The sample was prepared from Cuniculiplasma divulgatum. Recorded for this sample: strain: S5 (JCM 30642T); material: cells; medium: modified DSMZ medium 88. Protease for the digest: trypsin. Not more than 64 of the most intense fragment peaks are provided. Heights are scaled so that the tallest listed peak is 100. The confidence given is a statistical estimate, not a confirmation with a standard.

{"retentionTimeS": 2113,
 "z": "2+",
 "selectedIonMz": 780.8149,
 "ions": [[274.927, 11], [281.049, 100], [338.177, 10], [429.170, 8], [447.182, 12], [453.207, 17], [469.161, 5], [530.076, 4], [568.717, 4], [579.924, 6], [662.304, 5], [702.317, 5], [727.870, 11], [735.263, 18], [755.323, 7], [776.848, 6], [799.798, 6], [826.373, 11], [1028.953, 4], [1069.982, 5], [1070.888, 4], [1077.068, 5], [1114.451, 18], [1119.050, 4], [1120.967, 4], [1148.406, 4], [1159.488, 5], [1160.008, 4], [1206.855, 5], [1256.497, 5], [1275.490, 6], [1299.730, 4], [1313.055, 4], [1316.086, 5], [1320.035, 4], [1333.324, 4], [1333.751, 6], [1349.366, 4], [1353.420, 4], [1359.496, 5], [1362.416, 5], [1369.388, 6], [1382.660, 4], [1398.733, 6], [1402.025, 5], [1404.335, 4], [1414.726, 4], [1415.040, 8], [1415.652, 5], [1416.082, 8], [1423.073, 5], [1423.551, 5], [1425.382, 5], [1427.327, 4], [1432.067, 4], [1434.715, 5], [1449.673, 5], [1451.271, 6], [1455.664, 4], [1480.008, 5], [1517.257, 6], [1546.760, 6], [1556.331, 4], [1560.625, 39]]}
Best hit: GSGSASPPGGAPGGM(ox)GGED [55%] or GSGSASPPGGAP(ox)GGMGGED [5%]
Precursor neutral mass: 1559.615 Da
Fragment annotation (best match):
y8	735.263
y13	1114.451
b6	447.182
b10	755.323
b11	826.373
b6-H2O	429.170
precursor	1560.625